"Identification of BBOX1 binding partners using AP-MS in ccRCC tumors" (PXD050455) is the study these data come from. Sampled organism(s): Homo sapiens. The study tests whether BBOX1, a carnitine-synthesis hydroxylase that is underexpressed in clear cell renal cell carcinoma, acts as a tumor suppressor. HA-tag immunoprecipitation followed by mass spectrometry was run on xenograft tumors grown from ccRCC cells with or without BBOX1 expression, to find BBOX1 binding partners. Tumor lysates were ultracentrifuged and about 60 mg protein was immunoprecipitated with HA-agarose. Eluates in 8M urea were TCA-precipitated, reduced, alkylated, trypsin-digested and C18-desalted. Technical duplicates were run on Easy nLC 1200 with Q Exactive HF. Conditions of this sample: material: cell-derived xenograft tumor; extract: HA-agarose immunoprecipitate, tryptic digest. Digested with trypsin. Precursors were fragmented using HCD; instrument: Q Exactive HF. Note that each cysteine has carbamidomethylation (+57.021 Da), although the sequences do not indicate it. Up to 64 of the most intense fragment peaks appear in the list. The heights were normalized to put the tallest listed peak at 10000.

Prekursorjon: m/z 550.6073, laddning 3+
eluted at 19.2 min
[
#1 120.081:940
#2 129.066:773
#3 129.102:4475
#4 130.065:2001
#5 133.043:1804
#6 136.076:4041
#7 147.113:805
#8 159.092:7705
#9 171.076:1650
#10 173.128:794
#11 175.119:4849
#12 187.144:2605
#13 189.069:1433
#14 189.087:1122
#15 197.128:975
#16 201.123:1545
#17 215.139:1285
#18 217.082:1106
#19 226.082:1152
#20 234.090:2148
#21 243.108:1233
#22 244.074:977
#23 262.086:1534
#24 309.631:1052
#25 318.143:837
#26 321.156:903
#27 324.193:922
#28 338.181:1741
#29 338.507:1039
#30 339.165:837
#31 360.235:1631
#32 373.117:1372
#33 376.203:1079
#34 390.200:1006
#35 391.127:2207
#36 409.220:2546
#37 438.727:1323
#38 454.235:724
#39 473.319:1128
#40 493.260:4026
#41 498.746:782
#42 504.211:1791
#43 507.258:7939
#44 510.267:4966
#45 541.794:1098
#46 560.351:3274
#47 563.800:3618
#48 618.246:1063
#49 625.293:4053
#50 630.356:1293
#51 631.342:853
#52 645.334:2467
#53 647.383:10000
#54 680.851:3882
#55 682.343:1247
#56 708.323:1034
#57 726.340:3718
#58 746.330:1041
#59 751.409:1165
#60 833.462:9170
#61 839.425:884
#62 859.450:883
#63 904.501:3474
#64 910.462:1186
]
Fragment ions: 175.119 y1+; 360.235 y3+; 473.319 y4+; 560.351 y5+; 647.383 y6+; 324.193 y6++; 833.462 y7+; 904.501 y8+; 262.086 b2+; 391.127 b3+; 504.211 b4+; 244.074 b2-H2O+; 373.117 b3-H2O+; 133.043 a1+; 234.090 a2+; 159.092 imm W
Best match: CTELNQAWSSLGKR
Match confidence: 0.99
Competing matches: none close
Precursor mass error: +0.6 ppm; Species: Homo sapiens; Observed mass: 1648.800 Da